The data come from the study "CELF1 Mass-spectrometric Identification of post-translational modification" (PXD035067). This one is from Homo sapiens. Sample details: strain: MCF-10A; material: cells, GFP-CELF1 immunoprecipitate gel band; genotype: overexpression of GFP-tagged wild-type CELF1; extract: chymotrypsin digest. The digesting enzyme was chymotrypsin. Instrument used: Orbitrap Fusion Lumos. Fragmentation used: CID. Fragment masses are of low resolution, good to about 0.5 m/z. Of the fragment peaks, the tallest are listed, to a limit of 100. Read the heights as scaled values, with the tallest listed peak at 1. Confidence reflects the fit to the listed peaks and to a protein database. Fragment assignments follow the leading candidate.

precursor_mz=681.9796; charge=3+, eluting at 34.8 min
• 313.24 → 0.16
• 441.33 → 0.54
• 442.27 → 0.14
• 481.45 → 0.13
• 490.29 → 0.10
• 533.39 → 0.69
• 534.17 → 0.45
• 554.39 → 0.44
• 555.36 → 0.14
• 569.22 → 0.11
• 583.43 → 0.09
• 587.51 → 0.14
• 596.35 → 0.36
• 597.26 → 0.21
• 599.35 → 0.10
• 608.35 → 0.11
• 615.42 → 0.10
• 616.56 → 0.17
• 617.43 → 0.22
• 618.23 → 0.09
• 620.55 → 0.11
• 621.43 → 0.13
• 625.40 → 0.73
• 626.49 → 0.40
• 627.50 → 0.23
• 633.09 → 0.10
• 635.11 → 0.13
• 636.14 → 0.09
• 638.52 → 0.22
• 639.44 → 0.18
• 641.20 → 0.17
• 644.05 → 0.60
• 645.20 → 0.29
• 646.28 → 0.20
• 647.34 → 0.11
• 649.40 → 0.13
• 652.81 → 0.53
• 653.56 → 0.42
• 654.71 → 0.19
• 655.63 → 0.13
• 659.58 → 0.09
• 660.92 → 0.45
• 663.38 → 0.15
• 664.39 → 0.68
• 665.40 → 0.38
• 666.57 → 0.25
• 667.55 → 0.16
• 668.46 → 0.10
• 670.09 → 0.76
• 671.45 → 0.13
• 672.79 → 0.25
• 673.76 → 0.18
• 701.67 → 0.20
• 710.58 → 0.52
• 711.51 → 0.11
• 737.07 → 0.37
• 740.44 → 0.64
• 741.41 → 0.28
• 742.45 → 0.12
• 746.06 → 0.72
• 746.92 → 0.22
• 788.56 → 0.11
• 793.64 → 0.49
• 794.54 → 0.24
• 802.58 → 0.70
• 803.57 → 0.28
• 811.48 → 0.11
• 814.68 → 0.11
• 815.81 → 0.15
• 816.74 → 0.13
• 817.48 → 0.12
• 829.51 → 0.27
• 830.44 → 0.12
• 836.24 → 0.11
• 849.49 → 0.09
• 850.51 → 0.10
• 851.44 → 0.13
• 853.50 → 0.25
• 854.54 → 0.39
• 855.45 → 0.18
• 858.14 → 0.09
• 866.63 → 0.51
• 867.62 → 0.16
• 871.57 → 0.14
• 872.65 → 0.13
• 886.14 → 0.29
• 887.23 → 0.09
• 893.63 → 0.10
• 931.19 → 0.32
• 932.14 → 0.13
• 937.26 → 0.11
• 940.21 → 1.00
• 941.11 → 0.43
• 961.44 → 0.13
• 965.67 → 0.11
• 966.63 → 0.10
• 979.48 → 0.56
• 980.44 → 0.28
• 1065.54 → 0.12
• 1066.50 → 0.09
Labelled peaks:
441.33 → y3 +KM(ox)F
554.39 → y4 +I
625.40 → y5 +A
740.44 → y6 +D
853.50 → y7 +L
1065.54 → y9 +PD
533.39 → y9^2
829.51 → y14^2
886.14 → y15^2 +L
851.44 → b8
979.48 → b9 +Q
490.29 → b9^2
596.35 → b11^2 +PD
652.81 → b12^2 +L
710.58 → b13^2 +D
746.06 → b14^2 +A
802.58 → b15^2 +I
866.63 → b16^2 +K
940.21 → b17^2 +M(ox)
608.35 → y5-NH3
313.24 → y2 or y5^2
644.05 → y17^3 or b12-H2O^2
442.27 → y3 13C
555.36 → y4 13C
626.49 → y5 13C
741.41 → y6 13C
980.44 → b9 13C
1066.50 → y9 13C
Likeliest peptide: N(deam)GTLDHPDQPDLDAIKM(ox)F
Posterior probability: 0.99
PTMs: deamidation on N1 and oxidation on M17
Mass error: -4.2 ppm
Bond coverage: 11 of 17
Protein match: CUGBP Elav-like family member 1 (CELF1, Q92879)
Organism: Homo sapiens
Measured neutral mass: 2042.917 Da
Stretches of unproven order: N1-T3, D5-D8, P10-D11